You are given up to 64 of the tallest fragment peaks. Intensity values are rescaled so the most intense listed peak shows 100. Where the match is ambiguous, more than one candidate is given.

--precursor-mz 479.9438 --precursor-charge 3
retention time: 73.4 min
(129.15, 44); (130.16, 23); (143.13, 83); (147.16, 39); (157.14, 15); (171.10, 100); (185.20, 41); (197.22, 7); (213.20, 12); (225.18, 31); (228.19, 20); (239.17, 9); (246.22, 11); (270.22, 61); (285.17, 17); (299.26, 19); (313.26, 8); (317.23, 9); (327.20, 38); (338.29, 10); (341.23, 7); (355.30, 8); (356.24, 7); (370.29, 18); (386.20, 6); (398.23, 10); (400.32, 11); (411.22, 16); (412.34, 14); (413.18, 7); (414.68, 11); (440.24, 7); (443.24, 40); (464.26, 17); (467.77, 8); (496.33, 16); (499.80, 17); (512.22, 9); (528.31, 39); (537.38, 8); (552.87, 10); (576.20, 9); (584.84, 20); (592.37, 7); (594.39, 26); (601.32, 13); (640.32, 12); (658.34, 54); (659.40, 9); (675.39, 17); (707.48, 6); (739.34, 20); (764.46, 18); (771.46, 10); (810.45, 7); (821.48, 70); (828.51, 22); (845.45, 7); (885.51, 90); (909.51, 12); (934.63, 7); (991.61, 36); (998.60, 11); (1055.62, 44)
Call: IGVIGLGGLGHM(ox)AVK - 99%
Modifications: oxidation on M12; Precursor error: -5.4 ppm; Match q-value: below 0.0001; Protein match: Enoyl reductase (ER) domain-containing protein (AB1Y20_020016, A0AB34JWU6); Organism: Prymnesium parvum; Stretches of unproven order: I1-G2
Peaks accounted for:
  171.10 b2
  885.51 y9
  143.13 a2
  270.22 b3
  658.34 y6
  129.15 y1-18
  1055.62 y11
  443.24 y9^2
  528.31 y11^2
  147.16 y1
  828.51 y8
  584.84 y12^2
  228.19 y2-18
  299.26 y3-18
  464.26 y4
  499.80 y10^2
  601.32 y5
  640.32 y6-18
  414.68 y8^2
  246.22 y2
  998.60 y10
  771.46 y7
  659.40 y6 13C
  317.23 y3
  355.30 a4
  440.24 b5
  592.37 b7-18
  386.20 y7^2

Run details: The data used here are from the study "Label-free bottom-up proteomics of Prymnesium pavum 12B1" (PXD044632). The analysed material came from Prymnesium parvum. Sample conditions: strain: 12B1; material: lyophilized cell pellet; extract: tryptic peptides (urea/SDS lysate). Protein cleavage by trypsin. Measured on Orbitrap Fusion (HCD). Low-resolution MS/MS; allow 0.5 m/z on fragment masses.